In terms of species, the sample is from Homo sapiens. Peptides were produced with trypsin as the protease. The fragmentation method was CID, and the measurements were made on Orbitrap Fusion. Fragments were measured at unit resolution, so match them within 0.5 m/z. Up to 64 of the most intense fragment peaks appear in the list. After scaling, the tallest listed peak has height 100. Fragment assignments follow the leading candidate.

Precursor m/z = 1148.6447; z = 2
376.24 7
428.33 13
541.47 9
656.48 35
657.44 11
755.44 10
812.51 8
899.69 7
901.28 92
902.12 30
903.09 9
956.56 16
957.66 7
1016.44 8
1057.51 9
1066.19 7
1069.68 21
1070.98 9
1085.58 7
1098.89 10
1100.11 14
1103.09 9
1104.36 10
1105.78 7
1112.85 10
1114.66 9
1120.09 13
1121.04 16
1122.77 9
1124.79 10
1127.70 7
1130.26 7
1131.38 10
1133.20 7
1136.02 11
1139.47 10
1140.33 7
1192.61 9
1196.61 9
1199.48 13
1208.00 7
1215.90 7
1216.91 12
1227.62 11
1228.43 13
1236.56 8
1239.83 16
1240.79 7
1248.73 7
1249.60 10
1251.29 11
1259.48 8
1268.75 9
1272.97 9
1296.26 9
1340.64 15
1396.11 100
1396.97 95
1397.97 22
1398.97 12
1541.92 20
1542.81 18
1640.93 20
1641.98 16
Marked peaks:
- y1, 376.24
- b2, 428.33
- b3, 541.47
- b4, 656.48
- b4 M+1, 657.44
- b5, 755.44
- b6, 812.51
- b7, 899.69
- y6 or b8, 956.56
- b9, 1057.51
- y7, 1069.68
- b10, 1114.66
- b11, 1227.62
- y9, 1239.83
- y9 M+1, 1240.79
- y10, 1340.64
- y13, 1541.92
- y13 M+1, 1542.81
- y14, 1640.93
- y14 M+1, 1641.98
Top candidate: (+229.16)-VVLDVGSGTGILC(+57.02)MFAAK(+229.16) [0.99]
Precursor error: +0.5 ppm; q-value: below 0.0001; Protein match: Protein arginine N-methyltransferase 1 (PRMT1, Q99873); Location: 91-108; Neutral mass: 2295.275 Da; Order not fixed by the main ion series: V1-V2, L12-A17